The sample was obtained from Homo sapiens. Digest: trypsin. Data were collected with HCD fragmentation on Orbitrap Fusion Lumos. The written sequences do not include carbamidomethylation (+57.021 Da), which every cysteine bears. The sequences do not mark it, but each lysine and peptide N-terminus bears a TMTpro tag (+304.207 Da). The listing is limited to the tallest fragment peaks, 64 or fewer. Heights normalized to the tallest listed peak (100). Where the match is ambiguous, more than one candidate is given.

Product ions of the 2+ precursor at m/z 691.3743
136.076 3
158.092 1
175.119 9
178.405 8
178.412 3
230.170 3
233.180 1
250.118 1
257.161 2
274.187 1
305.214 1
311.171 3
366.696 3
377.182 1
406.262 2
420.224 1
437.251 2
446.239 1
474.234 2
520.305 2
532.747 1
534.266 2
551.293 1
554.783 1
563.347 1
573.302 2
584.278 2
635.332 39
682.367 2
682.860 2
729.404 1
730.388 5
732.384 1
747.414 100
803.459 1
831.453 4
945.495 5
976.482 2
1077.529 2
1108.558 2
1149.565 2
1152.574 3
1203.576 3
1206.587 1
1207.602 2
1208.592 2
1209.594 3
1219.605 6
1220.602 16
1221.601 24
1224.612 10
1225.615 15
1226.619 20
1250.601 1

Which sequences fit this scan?
TNDPVNYVR
Confidence: 99%

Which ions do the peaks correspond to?
136.076 Y immonium, 158.092 y1-NH3, 175.119 y1, 257.161 y2-NH3, 274.187 y2, 305.214 whole tag, 311.171 int. PVN, 377.182 int. VNY, 406.262 b1, 420.224 y3-NH3, 437.251 y3, 474.234 int. PVNY, 520.305 b2, 534.266 y4-NH3, 551.293 y4, 573.302 int. PVNYV, 635.332 b3, 682.367 prec-H2O²⁺, 682.860 prec-NH3²⁺, 730.388 y6-NH3, 732.384 b4, 747.414 y6, 803.459 a5, 831.453 b5, 945.495 b6, 976.482 y8, 1108.558 b7

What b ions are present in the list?
b1, b2, b3, b4, b5, b6 and b7.